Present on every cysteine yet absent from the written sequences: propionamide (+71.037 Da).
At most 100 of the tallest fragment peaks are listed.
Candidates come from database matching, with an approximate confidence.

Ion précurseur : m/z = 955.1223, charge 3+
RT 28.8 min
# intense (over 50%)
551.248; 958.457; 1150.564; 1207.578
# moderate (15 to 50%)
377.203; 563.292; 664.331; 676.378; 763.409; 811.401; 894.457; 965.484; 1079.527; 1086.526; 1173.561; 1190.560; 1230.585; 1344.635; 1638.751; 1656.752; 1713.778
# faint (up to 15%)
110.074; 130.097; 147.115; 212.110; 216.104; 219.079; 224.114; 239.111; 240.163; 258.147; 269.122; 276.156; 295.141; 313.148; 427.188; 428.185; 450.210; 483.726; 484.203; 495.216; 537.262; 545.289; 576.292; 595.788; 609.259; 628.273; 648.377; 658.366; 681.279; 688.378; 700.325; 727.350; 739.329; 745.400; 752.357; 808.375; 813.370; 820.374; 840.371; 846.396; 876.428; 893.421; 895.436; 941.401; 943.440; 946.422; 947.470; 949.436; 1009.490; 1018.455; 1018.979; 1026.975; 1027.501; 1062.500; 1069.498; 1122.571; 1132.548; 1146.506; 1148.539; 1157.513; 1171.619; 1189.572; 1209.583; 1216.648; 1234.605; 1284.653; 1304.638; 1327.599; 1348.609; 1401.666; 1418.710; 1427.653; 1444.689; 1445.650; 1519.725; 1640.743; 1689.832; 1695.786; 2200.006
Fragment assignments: y1 at 147.115, y2 at 276.156, y3 at 377.203, y4 at 551.248, y5 at 664.331, y6 at 811.401, y7 at 958.457, y8 at 1086.526, y9 at 1173.561, y10 at 1230.585, y11 at 1344.635, y12 at 1445.650, y14 at 1656.752, y15 at 1713.778, b2 at 239.111, b5 at 450.210, b6 at 563.292, b7 at 676.378, b8 at 763.409, b9 at 894.457, b10 at 965.484, b11 at 1079.527, b12 at 1150.564, b13 at 1207.578, b14 at 1304.638, b15 at 1418.710, b16 at 1519.725, b21²⁺ at 1026.975, b22 at 2200.006, y2-H2O at 258.147, y8-NH3 at 1069.498, y11-NH3 at 1327.599, y12-H2O at 1427.653, y14-H2O at 1638.751, y14-NH3²⁺ at 820.374, y15-H2O at 1695.786, b6-H2O at 545.289, b7-H2O at 658.366, b8-H2O at 745.400, b9-H2O at 876.428, b10-H2O at 947.470, b11-NH3 at 1062.500, b12-H2O at 1132.548, b13-H2O at 1189.572, b13-NH3 at 1190.560, b13-NH3²⁺ at 595.788, b15-NH3 at 1401.666, b17-H2O²⁺ at 808.375, b21-NH3²⁺ at 1018.455, b23-NH3²⁺ at 1148.539, a7 at 648.377, a12 at 1122.571, precursor-NH3³⁺ at 949.436, int. SM at 219.079, int. GPN at 269.122, int. FF at 295.141, int. PNT at 313.148, immonium H at 110.074
Putative peptide: HTGPGILSMANAGPNTNGSQFFICTEK (firm, 99%)
PTMs: only the fixed ones
Molecular formula: C123H191N35O40S2
Error: +0.8 ppm
Backbone bonds with an ion: 23 of 26
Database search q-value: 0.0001
Protein: Peptidyl-prolyl cis-trans isomerase (ppiaa, A0A8P4GLS2)
Protein positions: 92-118
Residues whose order the peaks leave open: H1-T2, G3-G5

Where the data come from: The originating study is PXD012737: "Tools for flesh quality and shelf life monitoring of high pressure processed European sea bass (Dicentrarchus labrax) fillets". Source organism: Dicentrarchus labrax. Experimental condition: run type: pooled QC. Protein digestion was performed with trypsin. The instrument was TripleTOF 5600.